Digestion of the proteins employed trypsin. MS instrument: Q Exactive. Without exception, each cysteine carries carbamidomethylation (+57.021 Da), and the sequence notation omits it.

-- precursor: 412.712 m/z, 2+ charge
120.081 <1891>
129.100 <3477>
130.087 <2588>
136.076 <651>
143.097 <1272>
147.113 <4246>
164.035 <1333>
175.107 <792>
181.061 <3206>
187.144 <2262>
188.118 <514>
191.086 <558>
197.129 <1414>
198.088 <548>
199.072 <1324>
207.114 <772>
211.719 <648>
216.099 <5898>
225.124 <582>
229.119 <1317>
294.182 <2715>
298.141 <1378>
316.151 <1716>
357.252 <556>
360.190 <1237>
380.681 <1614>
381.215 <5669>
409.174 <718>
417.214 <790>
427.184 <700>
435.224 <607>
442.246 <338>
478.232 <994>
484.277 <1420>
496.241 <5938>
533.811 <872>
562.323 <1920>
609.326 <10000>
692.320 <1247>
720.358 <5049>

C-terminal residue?
Lysine, K.

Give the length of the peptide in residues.
Peptide length = 7 residues.

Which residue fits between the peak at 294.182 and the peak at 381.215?
The match is serine (S): gap 87.033, residue mass 87.032.

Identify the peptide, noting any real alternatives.
SQIDSFK
Confidence: secure, 99%

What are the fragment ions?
[(120.08, "imm F"), (130.09, "y1-NH3"), (147.11, "y1"), (198.09, "b2-H2O"), (199.07, "b2-NH3"), (216.10, "b2"), (229.12, "internal-ID"), (294.18, "y2"), (298.14, "internal-IDS-H2O"), (316.15, "internal-IDS"), (360.19, "y6-H2O++"), (381.22, "y3"), (427.18, "b4-NH3"), (478.23, "y4-H2O"), (496.24, "y4"), (609.33, "y5"), (720.36, "y6-NH3")]

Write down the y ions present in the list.
y1, y2, y3, y4 and y5.